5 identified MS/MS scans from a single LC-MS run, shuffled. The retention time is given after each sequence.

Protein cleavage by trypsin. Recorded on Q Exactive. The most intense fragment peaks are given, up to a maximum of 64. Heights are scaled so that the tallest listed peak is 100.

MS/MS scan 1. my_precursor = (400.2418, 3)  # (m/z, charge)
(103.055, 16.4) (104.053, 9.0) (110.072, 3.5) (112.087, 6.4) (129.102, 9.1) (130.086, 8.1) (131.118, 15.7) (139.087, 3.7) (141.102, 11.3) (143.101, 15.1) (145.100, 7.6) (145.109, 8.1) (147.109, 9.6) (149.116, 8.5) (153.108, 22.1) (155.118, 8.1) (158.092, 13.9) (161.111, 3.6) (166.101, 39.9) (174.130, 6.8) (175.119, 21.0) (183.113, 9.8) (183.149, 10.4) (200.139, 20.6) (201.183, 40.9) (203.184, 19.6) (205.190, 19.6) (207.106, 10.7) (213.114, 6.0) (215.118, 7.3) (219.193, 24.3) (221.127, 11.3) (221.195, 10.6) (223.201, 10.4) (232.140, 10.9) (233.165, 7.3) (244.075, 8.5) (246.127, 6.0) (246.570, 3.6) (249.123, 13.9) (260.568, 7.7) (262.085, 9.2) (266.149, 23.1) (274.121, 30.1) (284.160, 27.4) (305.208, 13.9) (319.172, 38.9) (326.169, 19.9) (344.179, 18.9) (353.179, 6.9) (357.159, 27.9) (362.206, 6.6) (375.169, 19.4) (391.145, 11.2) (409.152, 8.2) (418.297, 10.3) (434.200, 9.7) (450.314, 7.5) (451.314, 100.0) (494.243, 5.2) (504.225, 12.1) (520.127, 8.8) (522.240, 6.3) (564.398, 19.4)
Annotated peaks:
ion	m/z
y1+ +K[+304.2054]	451.314
y2+ +L	564.398
b2+ +LC[+57.0215]	274.121
b3+ +T	375.169
b4+ +F	522.240
b3-H2O+	357.159
b4-H2O+	504.225
a2+	246.127
a4+	494.243
internal TFI	362.206
internal C[+57.0215]TF-H2O	391.145
internal C[+57.0215]TF	409.152
Shortlist:
* LC[+57.0215]TFILK[+304.2054] [0.98]
Recorded at 36.0 min

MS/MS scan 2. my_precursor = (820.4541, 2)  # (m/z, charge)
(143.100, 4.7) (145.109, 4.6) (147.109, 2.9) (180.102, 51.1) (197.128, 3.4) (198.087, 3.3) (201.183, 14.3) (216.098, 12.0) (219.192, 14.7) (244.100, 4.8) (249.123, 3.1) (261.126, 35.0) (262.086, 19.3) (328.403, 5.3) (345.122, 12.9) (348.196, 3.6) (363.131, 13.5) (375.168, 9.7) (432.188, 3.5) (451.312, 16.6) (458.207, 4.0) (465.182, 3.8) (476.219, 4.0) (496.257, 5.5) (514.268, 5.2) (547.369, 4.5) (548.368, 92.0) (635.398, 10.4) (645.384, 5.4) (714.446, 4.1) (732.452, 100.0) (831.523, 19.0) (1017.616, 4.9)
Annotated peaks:
ion	m/z
y1+ +K[+304.2054]	451.312
y2+ +P	548.368
y3+ +S	635.398
y4+ +P	732.452
y5+ +V	831.523
y7+ +SV	1017.616
b2+ +IM[+15.9949]	261.126
b3+ +N	375.168
b4+ +T	476.219
y4-H2O+	714.446
b2-CH4SO+	197.128
b4-H2O+	458.207
internal NT-H2O	198.087
internal NT	216.098
internal TF	249.123
internal M[+15.9949]N	262.086
internal M[+15.9949]NT-H2O	345.122
internal M[+15.9949]NT	363.131
Shortlist:
* IM[+15.9949]NTFSVVPSPK[+304.2054] [0.99]
Recorded at 28.6 min

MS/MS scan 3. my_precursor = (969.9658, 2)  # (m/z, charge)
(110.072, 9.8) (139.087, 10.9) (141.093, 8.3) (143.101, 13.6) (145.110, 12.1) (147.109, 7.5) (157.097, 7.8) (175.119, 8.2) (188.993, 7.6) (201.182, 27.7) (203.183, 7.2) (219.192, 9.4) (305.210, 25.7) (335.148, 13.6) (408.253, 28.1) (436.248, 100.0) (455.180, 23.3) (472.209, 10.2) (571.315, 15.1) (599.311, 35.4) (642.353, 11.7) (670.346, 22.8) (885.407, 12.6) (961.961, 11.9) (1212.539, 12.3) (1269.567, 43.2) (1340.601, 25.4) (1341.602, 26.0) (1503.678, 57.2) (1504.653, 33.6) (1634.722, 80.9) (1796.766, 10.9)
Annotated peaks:
ion	m/z
y1+ +R	175.119
y2+ +C[+57.0215]	335.148
y3+ +H	472.209
y6+ +VQW	885.407
y9+ +PTE	1212.539
y10+ +G	1269.567
y11+ +A	1340.601
y12+ +Y	1503.678
b1+ +[+304.2054]-M	436.248
b2+ +Y	599.311
b3+ +A	670.346
y3-NH3+	455.180
a1+	408.253
a2+	571.315
a3+	642.353
imm. H	110.072
whole tag	305.210
y11+ isotope	1341.602
Shortlist:
* [+304.2054]-MYAGPTEVQWHC[+57.0215]R [0.99]
Recorded at 25.3 min

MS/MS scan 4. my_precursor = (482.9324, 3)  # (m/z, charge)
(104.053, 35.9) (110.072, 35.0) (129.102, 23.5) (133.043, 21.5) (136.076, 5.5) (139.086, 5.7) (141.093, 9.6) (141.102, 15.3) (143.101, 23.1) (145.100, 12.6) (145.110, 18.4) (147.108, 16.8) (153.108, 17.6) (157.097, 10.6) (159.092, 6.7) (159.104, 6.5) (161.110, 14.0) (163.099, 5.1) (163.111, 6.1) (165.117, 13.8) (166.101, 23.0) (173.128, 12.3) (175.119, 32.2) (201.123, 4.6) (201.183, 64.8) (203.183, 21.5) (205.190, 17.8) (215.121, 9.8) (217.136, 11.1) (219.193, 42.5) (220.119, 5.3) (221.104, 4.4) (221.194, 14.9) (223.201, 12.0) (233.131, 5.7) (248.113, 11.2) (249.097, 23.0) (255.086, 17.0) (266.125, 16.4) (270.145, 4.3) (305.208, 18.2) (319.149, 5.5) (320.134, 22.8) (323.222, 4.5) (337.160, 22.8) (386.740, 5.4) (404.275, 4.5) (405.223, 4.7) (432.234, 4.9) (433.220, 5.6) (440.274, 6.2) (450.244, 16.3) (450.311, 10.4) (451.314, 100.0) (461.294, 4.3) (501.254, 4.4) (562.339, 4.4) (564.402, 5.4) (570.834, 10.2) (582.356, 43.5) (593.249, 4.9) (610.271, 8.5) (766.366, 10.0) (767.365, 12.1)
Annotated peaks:
ion	m/z
y1+ +K[+304.2054]	451.314
y2+ +M	582.356
b2+ +QH	266.125
b3+ +A	337.160
b4+ +L	450.244
b5+ +C[+57.0215]	610.271
b7+ +VG	766.366
b8++ +V	433.220
b2-H2O+	248.113
b2-NH3+	249.097
b3-H2O+	319.149
b3-NH3+	320.134
b4-H2O+	432.234
b5-NH3+	593.249
imm. M	104.053
imm. H	110.072
imm. C(cam)	133.043
Shortlist:
* QHALC[+57.0215]VGVMK[+304.2054] [0.99]
Recorded at 14.6 min

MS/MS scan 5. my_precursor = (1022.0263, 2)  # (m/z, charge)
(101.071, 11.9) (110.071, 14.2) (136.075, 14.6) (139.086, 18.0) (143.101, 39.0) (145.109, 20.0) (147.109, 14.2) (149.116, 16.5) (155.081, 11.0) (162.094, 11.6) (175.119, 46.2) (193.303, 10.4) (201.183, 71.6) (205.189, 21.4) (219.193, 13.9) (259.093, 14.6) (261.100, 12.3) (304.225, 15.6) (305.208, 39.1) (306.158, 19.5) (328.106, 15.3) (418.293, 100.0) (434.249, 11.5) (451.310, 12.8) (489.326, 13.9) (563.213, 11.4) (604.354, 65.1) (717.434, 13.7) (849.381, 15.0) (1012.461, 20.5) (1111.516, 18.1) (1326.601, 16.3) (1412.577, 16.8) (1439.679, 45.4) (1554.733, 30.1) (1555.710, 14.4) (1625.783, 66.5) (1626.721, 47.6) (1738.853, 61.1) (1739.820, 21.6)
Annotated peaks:
ion	m/z
y1+ +R	175.119
y2+ +M	306.158
y7+	849.381
y8+ +Y	1012.461
y9+ +V	1111.516
y11+ +SQ	1326.601
y12+ +I	1439.679
y13+ +D	1554.733
y14+ +A	1625.783
b1+ +[+304.2054]-I	418.293
b2+ +A	489.326
b3+ +D	604.354
b4+ +I	717.434
imm. Q	101.071
imm. Y	136.075
whole tag	305.208
Shortlist:
* [+304.2054]-IADISQVYTQNAEMR [0.99]
Recorded at 50.1 min